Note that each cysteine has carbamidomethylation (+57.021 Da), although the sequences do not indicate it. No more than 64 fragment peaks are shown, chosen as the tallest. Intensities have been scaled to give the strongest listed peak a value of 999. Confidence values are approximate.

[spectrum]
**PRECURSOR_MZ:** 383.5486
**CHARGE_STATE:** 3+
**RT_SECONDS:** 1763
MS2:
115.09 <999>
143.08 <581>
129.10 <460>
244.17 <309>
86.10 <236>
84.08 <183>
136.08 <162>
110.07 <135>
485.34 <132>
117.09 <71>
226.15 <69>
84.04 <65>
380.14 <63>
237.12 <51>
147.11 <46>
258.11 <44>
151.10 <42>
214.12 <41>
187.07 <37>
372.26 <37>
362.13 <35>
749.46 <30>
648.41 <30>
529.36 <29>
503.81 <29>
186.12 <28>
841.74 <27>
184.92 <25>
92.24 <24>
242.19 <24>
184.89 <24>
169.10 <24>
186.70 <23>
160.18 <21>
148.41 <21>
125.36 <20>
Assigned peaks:
imm K-NH3 84.08
imm L/I 86.10
a2 115.09
y1-H2O 129.10
imm Y 136.08
b2 143.08
y1 147.11
a3 186.12
int(AD) 187.07
b3 214.12
y2-H2O 226.15
int(LK) 242.19
y2 244.17
int(AAD) 258.11
int(DTY-H2O) 362.13
y3 372.26
int(DTY) 380.14
y4 485.34
y5 648.41
y6 749.46
First choice: AAAADTYLKPK
How sure: firm, 99%
Not ruled out: none found
Matched intensity: 85%
Stretches of unproven order: A4-D5

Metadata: Phosphopeptide enrichment by HAMMOC; proteomics LC-MS/MS processed with MaxQuant. The proteins were cleaved with trypsin.